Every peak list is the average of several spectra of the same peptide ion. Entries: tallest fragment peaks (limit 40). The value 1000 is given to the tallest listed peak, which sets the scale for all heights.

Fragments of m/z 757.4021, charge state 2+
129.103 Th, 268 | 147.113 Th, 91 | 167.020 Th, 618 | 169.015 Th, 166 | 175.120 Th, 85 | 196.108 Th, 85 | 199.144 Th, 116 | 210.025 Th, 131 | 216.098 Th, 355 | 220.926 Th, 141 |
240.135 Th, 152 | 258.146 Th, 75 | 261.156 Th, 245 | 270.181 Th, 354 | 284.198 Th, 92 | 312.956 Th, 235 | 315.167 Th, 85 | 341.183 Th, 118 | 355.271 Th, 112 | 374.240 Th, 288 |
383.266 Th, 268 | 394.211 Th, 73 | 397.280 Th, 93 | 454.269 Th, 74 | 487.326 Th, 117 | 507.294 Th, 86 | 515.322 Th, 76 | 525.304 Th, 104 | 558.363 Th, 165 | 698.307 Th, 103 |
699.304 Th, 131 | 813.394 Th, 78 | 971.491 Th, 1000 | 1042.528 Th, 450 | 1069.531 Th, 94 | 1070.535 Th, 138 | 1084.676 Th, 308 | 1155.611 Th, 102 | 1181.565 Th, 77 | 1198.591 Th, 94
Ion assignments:
y1+ +R: 175.12
y9+: 971.49
y10+ +A: 1042.53
b2+ +KT[Formyl]: 258.15
b11+: 1155.61
b2-H2O+: 240.14
b3-H2O+: 341.18
b4-H2O+: 454.27
b5-H2O+: 525.30
Best candidate: KT[Formyl]TLAPNTQTASPR, 0.55; or K[Formyl]TTLAPNTQTASPR, 0.30; or something unlisted, 0.15
Protein: Lactose operon repressor (lacI, P03023)
Taxon: Escherichia coli

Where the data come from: The biological material was derived from Escherichia coli. The experiment used HCD for fragmentation.